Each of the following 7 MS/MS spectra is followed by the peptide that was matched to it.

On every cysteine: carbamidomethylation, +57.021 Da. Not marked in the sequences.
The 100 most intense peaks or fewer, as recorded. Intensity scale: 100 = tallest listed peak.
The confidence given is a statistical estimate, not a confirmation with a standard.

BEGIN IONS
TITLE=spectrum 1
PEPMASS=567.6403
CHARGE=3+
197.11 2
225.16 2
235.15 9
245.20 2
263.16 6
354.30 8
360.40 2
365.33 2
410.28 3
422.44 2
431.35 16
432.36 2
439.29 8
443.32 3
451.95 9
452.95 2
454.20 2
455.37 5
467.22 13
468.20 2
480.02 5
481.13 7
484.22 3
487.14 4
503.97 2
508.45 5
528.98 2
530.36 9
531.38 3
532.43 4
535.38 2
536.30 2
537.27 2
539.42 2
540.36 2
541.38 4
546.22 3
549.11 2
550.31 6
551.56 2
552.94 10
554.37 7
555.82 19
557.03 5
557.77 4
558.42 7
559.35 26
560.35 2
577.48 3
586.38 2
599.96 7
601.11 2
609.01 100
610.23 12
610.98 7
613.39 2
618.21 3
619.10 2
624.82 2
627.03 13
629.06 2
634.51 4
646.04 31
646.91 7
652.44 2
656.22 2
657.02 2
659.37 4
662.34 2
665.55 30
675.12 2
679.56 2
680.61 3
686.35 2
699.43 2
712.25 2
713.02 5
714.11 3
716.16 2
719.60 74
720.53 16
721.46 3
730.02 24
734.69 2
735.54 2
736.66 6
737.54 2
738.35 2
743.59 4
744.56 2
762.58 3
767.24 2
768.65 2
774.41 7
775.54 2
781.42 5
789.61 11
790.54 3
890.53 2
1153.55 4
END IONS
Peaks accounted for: 431.35 is y4, 530.36 is y5, 659.37 is y6, 774.41 is y7, 451.95 is y8++, 508.45 is y9++, 609.01 is y11++, 665.55 is y12++, 730.02 is y13++, 686.35 is b6, 225.16 is b2-H2O, 354.30 is b3-H2O, 467.22 is b4-H2O, 627.03 is b11-H2O++, 719.60 is b13-H2O++, 432.36 is y4 iso1, 468.20 is b4-H2O iso1, 531.38 is y5 iso1, 775.54 is y7 iso1
Putative peptide: ELEISNLKDEVANVK
Match probability: 0.99
Molecular formula: C73H125N19O27

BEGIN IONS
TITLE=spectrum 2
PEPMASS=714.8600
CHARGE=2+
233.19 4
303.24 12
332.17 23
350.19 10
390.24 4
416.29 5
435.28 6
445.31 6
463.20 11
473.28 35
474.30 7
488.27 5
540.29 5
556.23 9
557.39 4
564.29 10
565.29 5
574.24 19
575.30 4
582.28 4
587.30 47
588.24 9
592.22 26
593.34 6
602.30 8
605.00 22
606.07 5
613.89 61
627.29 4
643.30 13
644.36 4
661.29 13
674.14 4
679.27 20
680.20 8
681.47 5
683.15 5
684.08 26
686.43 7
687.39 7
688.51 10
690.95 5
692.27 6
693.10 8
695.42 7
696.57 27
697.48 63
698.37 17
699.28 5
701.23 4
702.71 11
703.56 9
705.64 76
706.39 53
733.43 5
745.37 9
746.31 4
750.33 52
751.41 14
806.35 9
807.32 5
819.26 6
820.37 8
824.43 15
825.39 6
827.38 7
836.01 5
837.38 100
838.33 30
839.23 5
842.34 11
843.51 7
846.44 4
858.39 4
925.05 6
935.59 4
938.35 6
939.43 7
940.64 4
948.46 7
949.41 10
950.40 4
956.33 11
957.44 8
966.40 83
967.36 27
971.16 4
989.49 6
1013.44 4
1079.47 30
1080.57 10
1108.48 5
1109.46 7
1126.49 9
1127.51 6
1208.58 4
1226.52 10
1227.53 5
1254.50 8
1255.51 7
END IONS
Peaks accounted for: 303.24 is y2, 416.29 is y3, 473.28 is y4, 587.30 is y5, 750.33 is y6, 837.38 is y7, 966.40 is y8, 1079.47 is y9, 540.29 is y9++, 1226.52 is y10, 613.89 is y10++, 350.19 is b3, 463.20 is b4, 592.22 is b5, 679.27 is b6, 842.34 is b7, 956.33 is b8, 1013.44 is b9, 1126.49 is b10, 1254.50 is b11, 820.37 is y7-NH3, 948.46 is y8-H2O, 949.41 is y8-NH3, 1208.58 is y10-H2O, 332.17 is b3-H2O, 445.31 is b4-H2O, 574.24 is b5-H2O, 661.29 is b6-H2O, 824.43 is b7-H2O, 938.35 is b8-H2O, 939.43 is b8-NH3, 1108.48 is b10-H2O, 1109.46 is b10-NH3, 435.28 is a4, 564.29 is a5, 705.64 is parent-H2O++, 474.30 is y4 iso1, 575.30 is b5-H2O iso1, 588.24 is y5 iso1, 593.34 is b5 iso1, 680.20 is b6 iso1, 751.41 is y6 iso1, 825.39 is b7-H2O iso1, 838.33 is y7 iso1, 843.51 is b7 iso1, 950.40 is y8-NH3 iso1, 967.36 is y8 iso1, 1080.57 is y9 iso1, 1127.51 is b10 iso1, 1227.53 is y10 iso1, 1255.51 is b11 iso1
Putative peptide: TTFLESYNGLQR
Match probability: 0.99
Molecular formula: C63H97N17O21

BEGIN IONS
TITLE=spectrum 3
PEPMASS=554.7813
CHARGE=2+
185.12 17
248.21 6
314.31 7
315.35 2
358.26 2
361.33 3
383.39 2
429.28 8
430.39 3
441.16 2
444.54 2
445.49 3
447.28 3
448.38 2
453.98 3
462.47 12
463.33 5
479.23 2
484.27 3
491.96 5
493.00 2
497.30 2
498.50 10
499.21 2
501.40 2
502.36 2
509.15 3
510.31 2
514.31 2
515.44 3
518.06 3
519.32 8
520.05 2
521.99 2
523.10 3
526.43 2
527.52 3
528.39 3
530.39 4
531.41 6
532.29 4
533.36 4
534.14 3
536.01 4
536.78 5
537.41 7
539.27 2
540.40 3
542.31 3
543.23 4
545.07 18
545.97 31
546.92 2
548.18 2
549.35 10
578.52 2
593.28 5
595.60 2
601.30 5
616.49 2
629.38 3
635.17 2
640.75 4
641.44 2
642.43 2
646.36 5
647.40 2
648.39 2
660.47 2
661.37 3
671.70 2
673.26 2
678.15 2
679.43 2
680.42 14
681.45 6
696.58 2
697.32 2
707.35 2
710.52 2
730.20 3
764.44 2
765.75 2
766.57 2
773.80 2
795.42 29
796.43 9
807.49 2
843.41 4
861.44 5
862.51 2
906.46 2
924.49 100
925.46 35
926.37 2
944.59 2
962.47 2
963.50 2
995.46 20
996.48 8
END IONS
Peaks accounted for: 248.21 is y2, 361.33 is y3, 462.47 is y4, 549.35 is y5, 680.42 is y6, 795.42 is y7, 924.49 is y8, 995.46 is y9, 498.50 is y9++, 185.12 is b2, 314.31 is b3, 429.28 is b4, 861.44 is b8, 531.41 is y5-H2O, 906.46 is y8-H2O, 542.31 is b5-H2O, 629.38 is b6-H2O, 843.41 is b8-H2O, 545.97 is parent-H2O++, 430.39 is b4 iso1, 463.33 is y4 iso1, 681.45 is y6 iso1, 796.43 is y7 iso1, 862.51 is b8 iso1, 925.46 is y8 iso1, 996.48 is y9 iso1
Putative peptide: IAEDMSTITK
Match probability: 0.99
Molecular formula: C46H81N11O18S

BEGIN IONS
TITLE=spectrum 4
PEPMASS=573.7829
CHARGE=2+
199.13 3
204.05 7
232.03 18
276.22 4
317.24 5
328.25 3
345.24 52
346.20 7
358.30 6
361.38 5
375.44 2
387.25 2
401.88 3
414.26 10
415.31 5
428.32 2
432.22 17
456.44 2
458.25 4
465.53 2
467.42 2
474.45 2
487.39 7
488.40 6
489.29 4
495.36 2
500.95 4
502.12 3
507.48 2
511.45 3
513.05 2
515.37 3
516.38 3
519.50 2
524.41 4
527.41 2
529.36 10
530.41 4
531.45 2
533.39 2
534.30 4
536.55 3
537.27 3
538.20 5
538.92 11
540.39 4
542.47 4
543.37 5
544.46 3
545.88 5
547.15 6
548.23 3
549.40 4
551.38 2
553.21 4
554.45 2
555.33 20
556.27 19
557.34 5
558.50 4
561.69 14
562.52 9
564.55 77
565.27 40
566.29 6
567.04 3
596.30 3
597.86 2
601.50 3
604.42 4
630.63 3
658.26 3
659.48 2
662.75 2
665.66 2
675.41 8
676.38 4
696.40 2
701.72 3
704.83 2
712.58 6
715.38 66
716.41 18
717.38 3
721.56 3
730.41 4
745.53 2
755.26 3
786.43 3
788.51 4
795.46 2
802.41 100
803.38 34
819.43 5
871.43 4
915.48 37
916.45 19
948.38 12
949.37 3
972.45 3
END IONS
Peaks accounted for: 276.22 is y2, 489.29 is y4, 715.38 is y6, 802.41 is y7, 915.48 is y8, 232.03 is b2, 345.24 is b3, 432.22 is b4, 529.36 is b5, 658.26 is b6, 871.43 is b8, 972.45 is b9, 414.26 is b4-H2O, 204.05 is a2, 317.24 is a3, 564.55 is parent-H2O++, 530.41 is b5 iso1, 716.41 is y6 iso1, 803.38 is y7 iso1, 916.45 is y8 iso1
Putative peptide: CAISPENVTR
Match probability: 0.99
Molecular formula: C46H79N15O17S

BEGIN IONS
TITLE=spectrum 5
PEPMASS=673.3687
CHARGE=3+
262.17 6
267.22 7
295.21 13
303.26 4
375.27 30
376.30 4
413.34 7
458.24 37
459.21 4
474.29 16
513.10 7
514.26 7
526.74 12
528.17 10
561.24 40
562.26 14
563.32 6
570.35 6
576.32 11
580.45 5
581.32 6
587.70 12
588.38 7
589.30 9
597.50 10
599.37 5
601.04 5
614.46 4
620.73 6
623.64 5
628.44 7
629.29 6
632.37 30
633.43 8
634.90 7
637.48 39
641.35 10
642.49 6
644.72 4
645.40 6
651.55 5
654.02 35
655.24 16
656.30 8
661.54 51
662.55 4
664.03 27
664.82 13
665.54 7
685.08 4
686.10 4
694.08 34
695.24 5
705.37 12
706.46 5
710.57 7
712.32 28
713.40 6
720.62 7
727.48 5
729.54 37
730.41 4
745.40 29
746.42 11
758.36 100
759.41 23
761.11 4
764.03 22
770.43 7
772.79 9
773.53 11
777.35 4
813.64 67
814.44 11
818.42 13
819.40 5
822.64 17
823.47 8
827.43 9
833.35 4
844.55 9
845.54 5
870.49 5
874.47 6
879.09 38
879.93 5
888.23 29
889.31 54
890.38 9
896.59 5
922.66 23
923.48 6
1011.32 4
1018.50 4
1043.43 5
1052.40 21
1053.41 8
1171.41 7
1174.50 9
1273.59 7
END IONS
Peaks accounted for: 262.17 is y2, 375.27 is y3, 474.29 is y4, 561.24 is y5, 632.37 is y6, 745.40 is y7, 844.55 is y8, 654.02 is y12++, 710.57 is y13++, 599.37 is b6, 712.32 is b7, 1174.50 is b11, 587.70 is b11++, 1273.59 is b12, 637.48 is b12++, 694.08 is b13++, 729.54 is b14++, 772.79 is b15++, 822.64 is b16++, 879.09 is b17++, 922.66 is b18++, 727.48 is y7-H2O, 827.43 is y8-NH3, 581.32 is b6-H2O, 764.03 is b15-H2O++, 813.64 is b16-H2O++, 376.30 is y3 iso1, 562.26 is y5 iso1, 633.43 is y6 iso1, 713.40 is b7 iso1, 746.42 is y7 iso1, 845.54 is y8 iso1
Putative peptide: LSAPETIGNQYVLASVISR
Match probability: 0.99
Molecular formula: C89H148N24O29

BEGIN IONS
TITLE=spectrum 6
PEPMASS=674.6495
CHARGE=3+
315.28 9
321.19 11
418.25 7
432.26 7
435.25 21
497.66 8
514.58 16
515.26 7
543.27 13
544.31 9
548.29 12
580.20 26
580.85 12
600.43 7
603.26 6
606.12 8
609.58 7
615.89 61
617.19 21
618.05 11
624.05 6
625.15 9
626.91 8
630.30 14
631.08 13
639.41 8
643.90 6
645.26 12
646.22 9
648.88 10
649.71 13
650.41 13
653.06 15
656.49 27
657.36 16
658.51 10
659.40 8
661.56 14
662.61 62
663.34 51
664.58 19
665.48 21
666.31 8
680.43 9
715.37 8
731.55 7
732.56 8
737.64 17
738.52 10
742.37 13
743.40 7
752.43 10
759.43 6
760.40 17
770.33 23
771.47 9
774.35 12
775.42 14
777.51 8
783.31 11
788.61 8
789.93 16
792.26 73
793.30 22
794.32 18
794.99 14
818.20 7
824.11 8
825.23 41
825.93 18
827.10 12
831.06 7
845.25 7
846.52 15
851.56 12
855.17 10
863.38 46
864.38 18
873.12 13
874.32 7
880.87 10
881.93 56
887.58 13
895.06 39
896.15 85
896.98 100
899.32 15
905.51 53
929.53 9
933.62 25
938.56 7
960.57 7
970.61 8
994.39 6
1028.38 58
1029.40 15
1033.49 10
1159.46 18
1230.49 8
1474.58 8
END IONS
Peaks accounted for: 321.19 is y3, 435.25 is y4, 548.29 is y5, 663.34 is y6, 792.26 is y7, 863.38 is y8, 432.26 is y8++, 994.39 is y9, 497.66 is y9++, 626.91 is y11++, 905.51 is y18++, 543.27 is b6, 600.43 is b7, 770.33 is b9, 899.32 is b10, 1028.38 is b11, 1159.46 is b12, 580.20 is b12++, 1230.49 is b13, 615.89 is b13++, 680.43 is b14++, 1474.58 is b15, 851.56 is b17++, 895.06 is b18++, 938.56 is b19++, 645.26 is y6-H2O, 845.25 is y8-H2O, 929.53 is b19-H2O++, 742.37 is a9, 771.47 is b9 iso1, 793.30 is y7 iso1, 864.38 is y8 iso1, 1029.40 is b11 iso1
Putative peptide: LVGSGEGGIEEMAEDLNSSK
Match probability: 0.99
Molecular formula: C82H136N22O35S

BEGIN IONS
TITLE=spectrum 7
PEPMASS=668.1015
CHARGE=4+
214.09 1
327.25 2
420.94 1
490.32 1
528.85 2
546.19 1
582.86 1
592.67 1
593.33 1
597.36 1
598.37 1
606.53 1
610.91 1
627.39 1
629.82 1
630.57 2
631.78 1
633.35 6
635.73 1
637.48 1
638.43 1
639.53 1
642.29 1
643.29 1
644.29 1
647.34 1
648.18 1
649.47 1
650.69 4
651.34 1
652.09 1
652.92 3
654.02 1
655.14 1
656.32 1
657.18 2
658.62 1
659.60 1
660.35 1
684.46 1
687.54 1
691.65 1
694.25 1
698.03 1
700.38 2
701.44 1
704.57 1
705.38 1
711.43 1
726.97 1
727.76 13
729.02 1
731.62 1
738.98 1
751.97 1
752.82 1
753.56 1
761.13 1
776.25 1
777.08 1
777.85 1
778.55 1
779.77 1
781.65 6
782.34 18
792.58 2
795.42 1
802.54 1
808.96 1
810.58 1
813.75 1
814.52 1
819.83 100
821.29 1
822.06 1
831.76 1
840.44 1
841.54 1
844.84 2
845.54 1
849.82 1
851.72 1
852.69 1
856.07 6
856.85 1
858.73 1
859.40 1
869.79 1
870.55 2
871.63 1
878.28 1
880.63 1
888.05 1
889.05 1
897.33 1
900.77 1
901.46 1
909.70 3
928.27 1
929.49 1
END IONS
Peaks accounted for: 528.85 is y13+++, 727.76 is y18+++, 819.83 is y20+++
Putative peptide: NVIYPDRVEPLYQEIPNAVHFR
Match probability: 0.90
Molecular formula: C123H185N33O34

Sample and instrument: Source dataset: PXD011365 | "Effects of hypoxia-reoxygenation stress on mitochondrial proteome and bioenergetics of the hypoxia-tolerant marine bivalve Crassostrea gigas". Sample: Magallana gigas. Gill mitochondria isolated; total proteins separated by 1D PAGE and in-gel trypsin digested (LTQ Orbitrap Classic), or phosphoproteins enriched with Pro-Q Diamond, short 1D PAGE cleanup, in-gel digestion, StageTips; C18 nanoLC, data-dependent CID MS/MS on LTQ Orbitrap Velos. The digesting enzyme was trypsin. MS2 resolution: low (0.5 m/z tolerance).